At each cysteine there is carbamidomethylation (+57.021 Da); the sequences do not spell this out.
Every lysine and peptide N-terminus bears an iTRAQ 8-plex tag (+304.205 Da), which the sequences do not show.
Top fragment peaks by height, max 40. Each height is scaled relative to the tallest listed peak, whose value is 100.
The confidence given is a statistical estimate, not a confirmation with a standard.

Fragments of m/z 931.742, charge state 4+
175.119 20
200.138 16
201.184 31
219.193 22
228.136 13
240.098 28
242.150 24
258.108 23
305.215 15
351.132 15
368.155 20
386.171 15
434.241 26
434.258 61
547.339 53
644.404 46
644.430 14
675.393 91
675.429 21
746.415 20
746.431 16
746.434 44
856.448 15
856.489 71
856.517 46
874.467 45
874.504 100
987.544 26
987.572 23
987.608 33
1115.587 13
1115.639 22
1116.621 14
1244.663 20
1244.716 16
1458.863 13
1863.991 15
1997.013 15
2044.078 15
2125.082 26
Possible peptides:
#1 ELQAQLQEQQVQVEMDM(+15.99)SKPDLTAALR, 50%
#2 ELQAQLQEQQVQVEM(+15.99)DMSKPDLTAALR, 45%
These differ only in where the modification sits.
Protein's organism: Felis catus
Interpreted peaks (best match):
  175.119 y1
  644.404 y6
  856.489 y8
  1997.013 y15
  2125.082 y16
  434.258 b1
  547.339 b2
  675.393 b3
  746.434 b4
  874.504 b5
  987.572 b6
  1115.639 b7
  1244.663 b8
  1458.863 y11-64
  200.138 QV-28 internal
  228.136 QV internal
  240.098 QE-18 internal
  242.150 LQ internal
  258.108 QE internal

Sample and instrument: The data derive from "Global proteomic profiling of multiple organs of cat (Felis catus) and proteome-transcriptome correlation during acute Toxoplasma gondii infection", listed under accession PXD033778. The sample comes from Felis catus. Cats were orally infected with Toxoplasma gondii PRU cysts or given PBS, and six organs were harvested on day 7 post-infection. iTRAQ 8-plex proteomics compared infected and control cats in each organ. Sample conditions: time: 7 days post-infection. The digest was prepared with trypsin. The measurements were made on TripleTOF 5600.